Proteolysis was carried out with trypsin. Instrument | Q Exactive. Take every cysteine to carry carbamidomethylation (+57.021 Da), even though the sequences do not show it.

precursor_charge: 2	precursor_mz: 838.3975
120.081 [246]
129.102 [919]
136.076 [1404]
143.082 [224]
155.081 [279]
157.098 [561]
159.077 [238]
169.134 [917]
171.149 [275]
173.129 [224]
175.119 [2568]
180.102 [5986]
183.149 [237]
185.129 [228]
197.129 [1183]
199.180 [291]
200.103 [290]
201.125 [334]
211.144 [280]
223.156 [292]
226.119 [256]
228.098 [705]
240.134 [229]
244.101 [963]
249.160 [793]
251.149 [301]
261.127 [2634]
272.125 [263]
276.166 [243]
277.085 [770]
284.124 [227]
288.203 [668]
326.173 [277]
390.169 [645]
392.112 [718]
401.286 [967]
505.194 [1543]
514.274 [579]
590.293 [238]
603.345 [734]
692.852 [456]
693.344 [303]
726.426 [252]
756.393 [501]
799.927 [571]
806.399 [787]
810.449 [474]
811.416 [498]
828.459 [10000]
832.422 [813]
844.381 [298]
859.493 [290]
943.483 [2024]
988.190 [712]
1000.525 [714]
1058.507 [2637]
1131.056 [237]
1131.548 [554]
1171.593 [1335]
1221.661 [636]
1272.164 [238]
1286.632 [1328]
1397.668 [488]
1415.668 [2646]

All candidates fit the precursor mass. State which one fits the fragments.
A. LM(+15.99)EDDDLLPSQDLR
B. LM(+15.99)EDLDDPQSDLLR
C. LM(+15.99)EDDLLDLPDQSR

Best fit: B

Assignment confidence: 0.99
What each peak is:
175.119	y1+
197.129	b2-CH4SO+
226.119	internal PQ
261.127	b2+
277.085	internal M(+15.99)E
288.203	y2+
326.173	b3-CH4SO+
390.169	b3+
392.112	internal M(+15.99)ED
401.286	y3+
505.194	b4+
603.345	y5+
806.399	precursor-CH4SO++
810.449	y7-H2O+
811.416	y7-NH3+
828.459	y7+
943.483	y8+
1058.507	y9+
1171.593	y10+
1286.632	y11+
1397.668	y12-H2O+
1415.668	y12+